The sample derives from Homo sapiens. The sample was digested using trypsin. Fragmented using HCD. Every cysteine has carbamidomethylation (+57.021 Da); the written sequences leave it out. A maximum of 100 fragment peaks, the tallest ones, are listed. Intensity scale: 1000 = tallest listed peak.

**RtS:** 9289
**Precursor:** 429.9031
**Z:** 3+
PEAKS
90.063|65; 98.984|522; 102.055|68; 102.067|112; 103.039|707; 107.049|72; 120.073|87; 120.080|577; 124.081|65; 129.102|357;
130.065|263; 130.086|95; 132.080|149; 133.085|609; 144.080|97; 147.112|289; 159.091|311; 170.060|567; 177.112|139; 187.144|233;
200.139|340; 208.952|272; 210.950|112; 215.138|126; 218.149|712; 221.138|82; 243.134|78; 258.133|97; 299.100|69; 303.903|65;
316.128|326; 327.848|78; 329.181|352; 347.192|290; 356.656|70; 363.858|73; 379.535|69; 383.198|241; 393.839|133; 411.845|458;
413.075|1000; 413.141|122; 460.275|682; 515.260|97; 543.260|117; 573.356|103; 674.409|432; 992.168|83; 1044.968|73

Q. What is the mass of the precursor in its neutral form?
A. 1286.687 Da. Working: subtract the proton mass 1.00728 from the m/z, then multiply by 3.

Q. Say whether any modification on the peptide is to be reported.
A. No reportable modification.

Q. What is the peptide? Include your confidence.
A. WENIATILEAK - confident, 99%

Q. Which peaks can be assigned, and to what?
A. imm. E (102.055); y1-H2O (129.102); y1-NH3 (130.086); y1 (147.112); imm. W (159.091); y2-H2O (200.139); y2 (218.149); b2 (316.128); y3-H2O (329.181); y3 (347.192); b3-NH3 (413.141); y4 (460.275); a4 (515.260); b4 (543.260); y5 (573.356); y6 (674.409)

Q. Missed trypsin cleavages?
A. No.

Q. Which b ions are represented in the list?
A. b2 and b4.